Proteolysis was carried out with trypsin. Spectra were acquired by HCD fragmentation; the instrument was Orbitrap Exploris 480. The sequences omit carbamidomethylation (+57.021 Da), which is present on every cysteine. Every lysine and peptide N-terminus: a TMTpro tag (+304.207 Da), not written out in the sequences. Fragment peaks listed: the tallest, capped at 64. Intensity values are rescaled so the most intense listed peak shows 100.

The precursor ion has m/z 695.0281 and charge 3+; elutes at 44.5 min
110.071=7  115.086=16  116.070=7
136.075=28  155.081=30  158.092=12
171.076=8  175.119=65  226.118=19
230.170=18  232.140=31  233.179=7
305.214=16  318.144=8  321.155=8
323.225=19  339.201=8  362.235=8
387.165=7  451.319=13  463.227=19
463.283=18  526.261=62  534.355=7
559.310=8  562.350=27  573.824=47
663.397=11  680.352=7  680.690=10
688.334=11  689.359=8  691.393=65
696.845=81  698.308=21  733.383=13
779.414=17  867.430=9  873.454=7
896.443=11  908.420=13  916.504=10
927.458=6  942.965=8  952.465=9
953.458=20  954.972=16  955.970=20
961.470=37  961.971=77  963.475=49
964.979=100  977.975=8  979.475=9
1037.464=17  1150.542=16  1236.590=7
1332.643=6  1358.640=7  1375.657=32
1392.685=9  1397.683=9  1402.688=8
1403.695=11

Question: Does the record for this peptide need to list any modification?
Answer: No.

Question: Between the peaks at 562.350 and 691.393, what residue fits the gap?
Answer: Spacing 129.043 -> glutamate (E), residue mass 129.043.

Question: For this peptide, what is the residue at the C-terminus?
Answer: Residue: arginine (R).

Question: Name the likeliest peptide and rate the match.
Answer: GTVEPQLEARGDSTYR
Estimated probability: 0.99

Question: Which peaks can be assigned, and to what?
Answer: {"175.119": "y(1)", "526.261": "y(4)", "698.308": "y(6)", "463.227": "y(8)^2", "1392.685": "y(12)", "696.845": "y(12)^2", "362.235": "b(1)", "463.283": "b(2)", "562.350": "b(3)", "691.393": "b(4)", "916.504": "b(6)", "779.414": "b(12)^2", "873.454": "b(14)^2", "158.092": "y(1)-NH3", "321.155": "y(2)-NH3", "908.420": "y(8)-NH3", "1037.464": "y(9)-NH3", "1150.542": "y(10)-NH3", "1375.657": "y(12)-NH3", "688.334": "y(12)-NH3^2", "534.355": "a(3)", "663.397": "a(4)", "689.359": "prec-NH3^3", "226.118": "internal PQ", "339.201": "internal PQL", "136.075": "imm Y", "305.214": "tag ion"}